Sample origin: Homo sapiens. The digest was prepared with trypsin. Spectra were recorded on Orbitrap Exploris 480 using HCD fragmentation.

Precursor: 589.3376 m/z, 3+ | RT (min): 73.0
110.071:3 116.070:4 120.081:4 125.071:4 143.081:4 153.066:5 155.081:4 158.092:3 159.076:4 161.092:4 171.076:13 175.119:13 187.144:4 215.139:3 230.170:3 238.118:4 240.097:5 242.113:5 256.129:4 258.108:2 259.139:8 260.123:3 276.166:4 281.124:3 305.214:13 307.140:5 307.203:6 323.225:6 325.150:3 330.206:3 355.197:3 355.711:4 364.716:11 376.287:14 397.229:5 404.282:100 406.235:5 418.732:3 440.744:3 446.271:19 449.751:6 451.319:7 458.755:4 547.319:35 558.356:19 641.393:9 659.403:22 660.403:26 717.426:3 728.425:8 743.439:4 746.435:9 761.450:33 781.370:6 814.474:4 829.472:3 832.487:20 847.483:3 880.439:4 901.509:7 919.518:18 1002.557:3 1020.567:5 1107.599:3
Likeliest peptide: [+304.2071]-VPGTSTSATLTGLTR
Confidence: 99%
Other possibilities: none
Mods: a TMTpro tag on the N-terminus | Monoisotopic mass: 1764.9906 Da | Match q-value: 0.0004 | From protein: Fibronectin (FN1, P02751) | Organism: Homo sapiens | Stretches of unproven order: P2-G3, G12-L13
Peak labels:
110.071 3 ?
116.070 4 ?
120.081 4 ?
125.071 4 ?
143.081 4 ?
153.066 5 ?
155.081 4 int PG
158.092 3 y1-NH3
159.076 4 int GT
161.092 4 ?
171.076 13 ?
175.119 13 y1
187.144 4 int TL-CO
215.139 3 int TL
230.170 3 ?
238.118 4 int PGT-H2O
240.097 5 ?
242.113 5 int TSA-H2O
256.129 4 int PGT
258.108 2 ?
259.139 8 y2-NH3
260.123 3 int TSA
276.166 4 y2
281.124 3 ?
305.214 13 tag ion
307.140 5 ?
307.203 6 ?
323.225 6 ?
325.150 3 ?
330.206 3 ?
355.197 3 ?
355.711 4 ?
364.716 11 ?
376.287 14 a1
397.229 5 ?
404.282 100 b1
406.235 5 ?
418.732 3 ?
440.744 3 ?
446.271 19 y4
449.751 6 ?
451.319 7 ?
458.755 4 ?
547.319 35 y5
558.356 19 b3
641.393 9 b4-H2O
659.403 22 b4
660.403 26 y6
717.426 3 ?
728.425 8 b5-H2O
743.439 4 y7-H2O
746.435 9 b5
761.450 33 y7
781.370 6 ?
814.474 4 y8-H2O
829.472 3 b6-H2O
832.487 20 y8
847.483 3 b6
880.439 4 ?
901.509 7 y9-H2O
919.518 18 y9
1002.557 3 y10-H2O
1020.567 5 y10
1107.599 3 y11